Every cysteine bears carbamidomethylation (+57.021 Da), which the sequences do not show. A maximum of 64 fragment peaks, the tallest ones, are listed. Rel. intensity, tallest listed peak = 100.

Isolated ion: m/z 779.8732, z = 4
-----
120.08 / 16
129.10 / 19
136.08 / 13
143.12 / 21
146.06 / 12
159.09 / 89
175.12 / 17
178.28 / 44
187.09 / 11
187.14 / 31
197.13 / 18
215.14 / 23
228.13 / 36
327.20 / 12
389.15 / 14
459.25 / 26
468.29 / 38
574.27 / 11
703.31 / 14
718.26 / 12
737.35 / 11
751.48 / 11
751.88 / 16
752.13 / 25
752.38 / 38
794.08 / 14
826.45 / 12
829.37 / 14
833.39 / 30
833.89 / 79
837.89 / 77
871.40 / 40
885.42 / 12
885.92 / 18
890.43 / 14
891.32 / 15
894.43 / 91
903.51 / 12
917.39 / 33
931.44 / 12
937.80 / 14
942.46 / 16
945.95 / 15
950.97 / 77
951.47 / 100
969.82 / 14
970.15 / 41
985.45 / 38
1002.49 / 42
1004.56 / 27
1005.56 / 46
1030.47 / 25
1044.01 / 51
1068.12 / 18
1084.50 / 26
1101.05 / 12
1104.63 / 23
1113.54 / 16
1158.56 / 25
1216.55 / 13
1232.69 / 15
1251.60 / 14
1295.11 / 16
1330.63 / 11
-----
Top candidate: ITENASDADLWLLNSCTVKNPAEDHFR [high]
PTMs: only the fixed ones
Elemental formula: C134H206N38O46S
Monoisotopic mass: 3115.4669 Da
Mass error: -1.0 ppm
Share of listed intensity explained: 52%
Backbone bonds with an ion: 14 of 26
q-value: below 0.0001
Protein's organism: Homo sapiens
Measured neutral mass: 3115.464 Da
Peaks accounted for:
175.12  y1
459.25  y3
574.27  y4
703.31  y5
871.40  y7
985.45  y8
1113.54  y9
737.35  y12²⁺
837.89  y14²⁺
894.43  y15²⁺
950.97  y16²⁺
1044.01  y17²⁺
215.14  b2
917.39  b9
1030.47  b10
1216.55  b11
829.37  y14-NH3²⁺
885.42  y15-H2O²⁺
885.92  y15-NH3²⁺
942.46  y16-NH3²⁺
197.13  b2-H2O
187.14  a2
228.13  int LN
120.08  imm F
159.09  imm W
951.47  y16²⁺ iso1

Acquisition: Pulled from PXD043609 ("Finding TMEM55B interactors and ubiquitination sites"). Sample source (organism): Homo sapiens. The sample: strain: U2OS; material: cells; genotype: overexpression of TMEM55B-GFP; extract: GFP immunoprecipitation, gel bands. For digestion, trypsin was used. Which instrument and fragmentation? Orbitrap Fusion Lumos and HCD.